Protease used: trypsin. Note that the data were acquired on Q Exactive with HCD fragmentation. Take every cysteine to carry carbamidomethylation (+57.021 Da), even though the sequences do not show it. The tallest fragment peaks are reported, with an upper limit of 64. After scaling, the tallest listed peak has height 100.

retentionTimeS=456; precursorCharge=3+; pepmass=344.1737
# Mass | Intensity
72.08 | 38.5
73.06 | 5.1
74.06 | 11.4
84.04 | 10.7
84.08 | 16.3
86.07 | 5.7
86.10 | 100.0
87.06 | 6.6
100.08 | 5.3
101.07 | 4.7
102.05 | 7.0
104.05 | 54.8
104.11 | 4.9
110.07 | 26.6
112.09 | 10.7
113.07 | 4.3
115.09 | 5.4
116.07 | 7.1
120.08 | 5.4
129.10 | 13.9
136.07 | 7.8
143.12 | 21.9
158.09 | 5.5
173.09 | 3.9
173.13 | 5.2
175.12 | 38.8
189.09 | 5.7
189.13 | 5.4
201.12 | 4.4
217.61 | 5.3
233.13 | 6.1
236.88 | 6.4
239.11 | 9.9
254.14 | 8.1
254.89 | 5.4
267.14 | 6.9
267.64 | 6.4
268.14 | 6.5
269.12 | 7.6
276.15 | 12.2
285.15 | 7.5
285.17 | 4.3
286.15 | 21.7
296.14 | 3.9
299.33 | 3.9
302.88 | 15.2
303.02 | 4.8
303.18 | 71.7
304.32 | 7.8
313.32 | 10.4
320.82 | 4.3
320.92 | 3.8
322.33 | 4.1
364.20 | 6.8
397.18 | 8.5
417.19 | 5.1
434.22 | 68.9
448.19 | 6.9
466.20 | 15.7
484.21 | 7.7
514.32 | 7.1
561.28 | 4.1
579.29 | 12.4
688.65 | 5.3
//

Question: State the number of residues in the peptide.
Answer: It has 9 residues.

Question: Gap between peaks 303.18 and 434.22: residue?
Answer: Observed 131.04, residue mass 131.04, matched to methionine (M).

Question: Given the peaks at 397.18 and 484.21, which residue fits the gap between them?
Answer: The residue mass of serine (S) is 87.03, which matches the gap of 87.03.

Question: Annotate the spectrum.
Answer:
y1: 175.12
y2: 303.18
y3: 434.22
y3^2+: 217.61
b3: 296.14
b4: 397.18
b5: 484.21
y1-17: 158.09
y2-17: 286.15
y3-17: 417.19
b5-18: 466.20
b6-18: 579.29
a3: 268.14
int SL-28: 173.13
int TS: 189.09
int SL: 201.12
int TH: 239.11
imm(T): 74.06
imm(Q-17): 84.04
imm(L/I): 86.10
imm(Q): 101.07
imm(M): 104.05
imm(H): 110.07
imm(R-17): 112.09

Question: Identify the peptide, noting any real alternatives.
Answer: GTHTSLMQR
P(correct): 0.99
Runners-up: nothing close

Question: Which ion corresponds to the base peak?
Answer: The peak at m/z 86.10 comes from imm(L/I), that is, the immonium ion of leucine or isoleucine.

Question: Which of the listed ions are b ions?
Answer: b3, b4 and b5.